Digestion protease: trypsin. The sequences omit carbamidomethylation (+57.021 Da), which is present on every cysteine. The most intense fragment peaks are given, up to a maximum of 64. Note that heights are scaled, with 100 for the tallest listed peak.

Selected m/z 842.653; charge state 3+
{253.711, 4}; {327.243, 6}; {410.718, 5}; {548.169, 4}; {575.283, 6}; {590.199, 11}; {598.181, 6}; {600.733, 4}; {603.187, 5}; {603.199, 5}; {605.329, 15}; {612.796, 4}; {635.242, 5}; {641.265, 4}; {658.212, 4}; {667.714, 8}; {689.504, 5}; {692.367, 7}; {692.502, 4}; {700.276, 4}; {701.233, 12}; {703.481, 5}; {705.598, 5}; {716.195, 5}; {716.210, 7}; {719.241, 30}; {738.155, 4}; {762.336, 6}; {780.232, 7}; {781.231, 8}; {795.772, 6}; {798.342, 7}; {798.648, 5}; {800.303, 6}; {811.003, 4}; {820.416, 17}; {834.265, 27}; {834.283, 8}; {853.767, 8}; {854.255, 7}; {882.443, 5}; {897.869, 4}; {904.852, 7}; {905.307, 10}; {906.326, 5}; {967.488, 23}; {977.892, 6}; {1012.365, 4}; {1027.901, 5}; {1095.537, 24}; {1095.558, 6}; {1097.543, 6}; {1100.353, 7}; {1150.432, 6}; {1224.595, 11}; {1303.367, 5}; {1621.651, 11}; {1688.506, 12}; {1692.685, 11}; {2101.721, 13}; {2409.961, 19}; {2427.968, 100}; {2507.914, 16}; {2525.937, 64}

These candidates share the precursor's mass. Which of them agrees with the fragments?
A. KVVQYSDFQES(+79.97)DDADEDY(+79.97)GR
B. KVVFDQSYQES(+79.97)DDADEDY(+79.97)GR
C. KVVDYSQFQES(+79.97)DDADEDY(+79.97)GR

Option C. Matched ions (b and y): 17 for A, 14 for B and 19 for C.

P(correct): 99%
Explained peaks:
m/z 327.243: b3+
m/z 410.718: b7++
m/z 590.199: y4+
m/z 605.329: b5+
m/z 612.796: b10++
m/z 692.367: b6+
m/z 701.233: y5-H2O+
m/z 716.210: y11++
m/z 719.241: y5+
m/z 762.336: b13-H3PO4++
m/z 780.232: y12++
m/z 820.416: b7+
m/z 834.265: y6+
m/z 853.767: y13++
m/z 905.307: y7+
m/z 967.488: b8+
m/z 1095.537: b9+
m/z 1100.353: y17++
m/z 1150.432: y19-H3PO4++
m/z 1224.595: b10+
m/z 1621.651: b13+
m/z 1688.506: y13-H2O+
m/z 1692.685: b14+
m/z 2101.721: y17-H3PO4+
m/z 2525.937: prec+